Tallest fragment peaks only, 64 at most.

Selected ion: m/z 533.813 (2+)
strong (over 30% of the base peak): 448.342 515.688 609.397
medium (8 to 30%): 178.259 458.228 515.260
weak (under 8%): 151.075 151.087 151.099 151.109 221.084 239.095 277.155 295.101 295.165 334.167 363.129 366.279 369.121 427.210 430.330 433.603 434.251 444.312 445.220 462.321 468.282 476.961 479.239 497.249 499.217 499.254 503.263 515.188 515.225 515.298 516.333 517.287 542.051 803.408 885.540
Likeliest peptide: LVSPLVYLY
ID confidence: probable
Competing matches: -
PTMs: none
Formula: C54H83N9O13
Explained intensity: 22%
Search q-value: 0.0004
Protein: Signal transducer and activator of transcription 3 (STAT3, P40763)
Residues: 666-674
Precursor neutral mass: 1065.611 Da
Peak identities: {"277.155": "y2-18", "295.165": "y2", "458.228": "y3", "609.397": "b6", "885.540": "b8"}

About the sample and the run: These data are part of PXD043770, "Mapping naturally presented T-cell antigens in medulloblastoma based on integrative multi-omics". Organism of origin: Homo sapiens. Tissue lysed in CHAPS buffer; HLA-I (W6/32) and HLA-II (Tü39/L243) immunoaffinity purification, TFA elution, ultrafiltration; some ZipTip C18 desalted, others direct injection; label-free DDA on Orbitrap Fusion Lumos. Sample conditions: material: brain tumor tissue; clinical group: medulloblastoma; extract: HLA class I immunoprecipitation (W6/32). These are peptides measured without any protease digest. MS2 spectra: CID, acquired on Orbitrap Fusion Lumos.